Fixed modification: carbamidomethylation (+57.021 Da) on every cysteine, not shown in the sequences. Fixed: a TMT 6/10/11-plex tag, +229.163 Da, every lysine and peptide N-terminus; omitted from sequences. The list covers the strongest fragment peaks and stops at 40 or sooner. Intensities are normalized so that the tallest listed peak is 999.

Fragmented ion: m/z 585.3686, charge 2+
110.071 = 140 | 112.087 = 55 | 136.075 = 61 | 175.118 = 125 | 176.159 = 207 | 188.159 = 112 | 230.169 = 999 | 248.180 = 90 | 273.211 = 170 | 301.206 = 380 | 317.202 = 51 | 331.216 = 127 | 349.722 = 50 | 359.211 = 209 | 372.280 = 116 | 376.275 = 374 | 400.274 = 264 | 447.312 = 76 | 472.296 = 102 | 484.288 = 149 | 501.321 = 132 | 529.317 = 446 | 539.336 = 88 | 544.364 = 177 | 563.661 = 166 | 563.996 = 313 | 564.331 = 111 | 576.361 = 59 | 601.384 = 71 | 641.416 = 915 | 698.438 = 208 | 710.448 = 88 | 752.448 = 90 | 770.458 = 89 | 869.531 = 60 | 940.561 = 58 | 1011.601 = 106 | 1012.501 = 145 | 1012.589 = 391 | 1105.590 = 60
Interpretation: AVEPPAK
Est. probability: 99%
Molecular formula: C48[13C]8H94N10[15N]2O14
Error: +0.4 ppm
Intensity explained: 57%
Cleavages seen: 6 of 6
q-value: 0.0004
Precursor neutral mass: 1168.723 Da
Marked peaks: cleaved tag 230.169, a1 273.211, b1 301.206, a2 372.280, y1 376.275, b2 400.274, y2 447.312, a3 501.321, b3 529.317, y3 544.364, precursor-H2O^2 576.361, y4 641.416, y5-H2O 752.448, y5 770.458, y6 869.531

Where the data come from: The sample analysed here came from Nematostella vectensis. Experimental condition: material: decellularized mesoglea (extracellular matrix). Protease for the digest: trypsin. Run on Q Exactive.